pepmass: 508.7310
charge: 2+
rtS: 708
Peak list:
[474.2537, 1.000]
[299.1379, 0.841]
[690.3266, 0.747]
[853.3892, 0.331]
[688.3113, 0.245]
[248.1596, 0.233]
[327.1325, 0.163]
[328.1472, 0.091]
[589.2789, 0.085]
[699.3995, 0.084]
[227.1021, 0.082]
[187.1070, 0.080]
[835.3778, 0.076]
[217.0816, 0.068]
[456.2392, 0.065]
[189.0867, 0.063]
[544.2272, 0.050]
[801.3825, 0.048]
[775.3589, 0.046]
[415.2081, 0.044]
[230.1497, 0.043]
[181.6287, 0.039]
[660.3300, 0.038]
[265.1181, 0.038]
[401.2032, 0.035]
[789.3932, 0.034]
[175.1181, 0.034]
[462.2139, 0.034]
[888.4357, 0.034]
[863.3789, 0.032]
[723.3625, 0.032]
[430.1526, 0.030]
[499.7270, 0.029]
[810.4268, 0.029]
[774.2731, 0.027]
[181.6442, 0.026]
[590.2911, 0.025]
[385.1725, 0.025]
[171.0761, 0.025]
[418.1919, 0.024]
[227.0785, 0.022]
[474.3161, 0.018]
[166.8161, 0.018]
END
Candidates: {"YYTDPETK": "secure, 99%"}
Modifications: none
Molecular formula: C46H65N9O17
Monoisotopic mass: 1015.4498 Da
Cleavages seen: 5 of 7
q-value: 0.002
Neutral mass: 1015.447 Da
Stretches of unproven order: P5-E6, T7-K8
Fragment ions: y2+ (248.1596), y4+ (474.2537), y5+ (589.2789), y6+ (690.3266), y7+ (853.3892), b2+ (327.1325), y2-H2O+ (230.1497), y4-H2O+ (456.2392), y7-H2O+ (835.3778), y7-H2O++ (418.1919), a2+ (299.1379), p-H2O++ (499.7270), int TD-CO (189.0867), int TD (217.0816), int PE (227.1021), int YT (265.1181), int PET (328.1472)

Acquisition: The biological source of the sample is Saccharomyces cerevisiae. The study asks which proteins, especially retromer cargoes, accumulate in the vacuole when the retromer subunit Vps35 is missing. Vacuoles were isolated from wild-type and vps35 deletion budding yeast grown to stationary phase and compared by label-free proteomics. Sample conditions: strain: BY4741; material: isolated vacuoles; genotype: wild type; time: stationary phase. The enzyme used for digestion was trypsin. Acquisition details: instrument Orbitrap Eclipse, fragmentation HCD.